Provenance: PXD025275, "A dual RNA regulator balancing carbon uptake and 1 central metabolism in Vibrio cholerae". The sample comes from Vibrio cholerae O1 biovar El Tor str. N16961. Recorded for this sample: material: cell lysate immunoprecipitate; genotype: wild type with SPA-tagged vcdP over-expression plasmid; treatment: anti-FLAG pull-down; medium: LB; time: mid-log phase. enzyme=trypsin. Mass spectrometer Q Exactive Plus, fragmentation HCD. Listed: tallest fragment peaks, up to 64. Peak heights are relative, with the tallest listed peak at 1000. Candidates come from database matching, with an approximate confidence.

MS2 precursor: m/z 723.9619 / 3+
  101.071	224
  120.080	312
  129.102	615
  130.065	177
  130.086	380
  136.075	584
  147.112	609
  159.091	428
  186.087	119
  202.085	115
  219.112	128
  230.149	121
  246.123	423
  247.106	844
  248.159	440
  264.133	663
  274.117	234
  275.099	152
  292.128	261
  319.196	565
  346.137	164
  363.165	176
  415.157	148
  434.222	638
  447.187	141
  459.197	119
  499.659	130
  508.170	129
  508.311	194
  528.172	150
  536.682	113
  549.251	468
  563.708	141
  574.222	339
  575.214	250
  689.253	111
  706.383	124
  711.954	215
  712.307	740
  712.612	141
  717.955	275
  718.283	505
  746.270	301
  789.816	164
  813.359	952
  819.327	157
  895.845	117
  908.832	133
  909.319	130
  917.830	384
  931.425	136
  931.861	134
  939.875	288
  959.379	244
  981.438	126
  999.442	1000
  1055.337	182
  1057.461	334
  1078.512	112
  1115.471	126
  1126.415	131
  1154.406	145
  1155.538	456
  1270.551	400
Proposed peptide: QYANDNGVDGVWTYDDATK, carrying a calcium ion in place of two protons (+37.947 Da) at an undetermined site, 0.90
Species: Streptococcus sp.; Precursor neutral mass: 2168.864 Da
Fragment matches: a1 101.071, y1-H2O 129.102, y1-NH3 130.086, imm. Y 136.075, y1 147.112, imm. W 159.091, AN internal 186.087, y2-H2O 230.149, y2 248.159, a2 264.133, b2-H2O 274.117, b2-NH3 275.099, b2 292.128, y3 319.196, b3-NH3 346.137, b3 363.165, y4 434.222, b4-H2O 459.197, y5 549.251, y6 712.307, prec-H2O+++ 717.955, prec-NH3+++ 718.283, y7 813.359, y16-NH3++ 895.845, y17++ 939.875, y8 999.442, b10-NH3 1055.337, b11-NH3 1154.406, y10 1155.538, y11 1270.551